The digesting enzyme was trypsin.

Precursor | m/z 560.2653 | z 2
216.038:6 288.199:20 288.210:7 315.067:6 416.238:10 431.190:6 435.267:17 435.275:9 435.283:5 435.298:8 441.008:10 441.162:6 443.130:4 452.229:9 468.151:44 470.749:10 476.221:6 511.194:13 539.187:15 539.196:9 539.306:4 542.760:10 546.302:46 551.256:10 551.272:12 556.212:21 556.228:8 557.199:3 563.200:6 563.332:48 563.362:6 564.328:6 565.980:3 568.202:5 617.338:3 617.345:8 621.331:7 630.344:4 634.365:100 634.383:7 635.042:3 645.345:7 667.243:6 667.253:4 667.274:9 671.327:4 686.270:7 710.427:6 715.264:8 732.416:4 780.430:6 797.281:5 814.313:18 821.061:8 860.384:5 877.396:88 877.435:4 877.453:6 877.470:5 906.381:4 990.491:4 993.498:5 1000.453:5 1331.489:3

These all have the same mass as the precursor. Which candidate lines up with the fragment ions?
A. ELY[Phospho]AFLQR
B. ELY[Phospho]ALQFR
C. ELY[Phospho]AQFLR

(C)
Ion types: b and y; matched: 5 for A, 5 for B and 7 for C.

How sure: 0.99
Matched peaks: y2 = 288.199 | y3 = 435.275 | internal-Y[Phospho]AQ = 443.130 | b3-H2O = 468.151 | b4-H2O = 539.187 | y4-NH3 = 546.302 | p-H2O++ = 551.256 | internal-LY[Phospho]AQ = 556.212 | b4 = 557.199 | y4 = 563.332 | y5-NH3 = 617.338 | y5 = 634.365 | b5-H2O = 667.253 | b6-H2O = 814.313 | y6-NH3 = 860.384 | y6 = 877.396 | y7 = 990.491